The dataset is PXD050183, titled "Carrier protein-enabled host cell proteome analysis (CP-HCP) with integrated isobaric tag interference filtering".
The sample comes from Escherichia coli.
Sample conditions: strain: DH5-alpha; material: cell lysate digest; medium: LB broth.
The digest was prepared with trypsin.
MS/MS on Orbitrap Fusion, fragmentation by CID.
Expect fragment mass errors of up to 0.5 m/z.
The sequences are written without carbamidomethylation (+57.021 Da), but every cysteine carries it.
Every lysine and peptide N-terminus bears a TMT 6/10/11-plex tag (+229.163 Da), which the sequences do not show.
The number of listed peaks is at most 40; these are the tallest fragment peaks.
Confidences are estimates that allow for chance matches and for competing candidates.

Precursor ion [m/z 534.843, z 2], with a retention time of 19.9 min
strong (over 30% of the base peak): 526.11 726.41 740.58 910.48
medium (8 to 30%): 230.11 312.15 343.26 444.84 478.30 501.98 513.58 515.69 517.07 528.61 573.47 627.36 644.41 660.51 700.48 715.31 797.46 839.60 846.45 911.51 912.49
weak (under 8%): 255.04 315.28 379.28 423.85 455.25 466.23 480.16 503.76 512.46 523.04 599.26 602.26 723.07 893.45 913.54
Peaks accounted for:
b5 740.58
y7 726.41
prec-H2O++ 526.11
b6 797.46
b4 627.36
y3-NH3 312.15
b1 343.26
a1 315.28
Rank 1: LGQVLGPR, probability 99%
Molecular formula: C45[13C]4H86N13[15N]O12 | Cleavages seen: 4 of 7 | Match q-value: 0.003 | Source protein: Large ribosomal subunit protein uL1 (rplA, P0A7L2) | Position in protein: 127-134 | Termini: one end was not made by the enzyme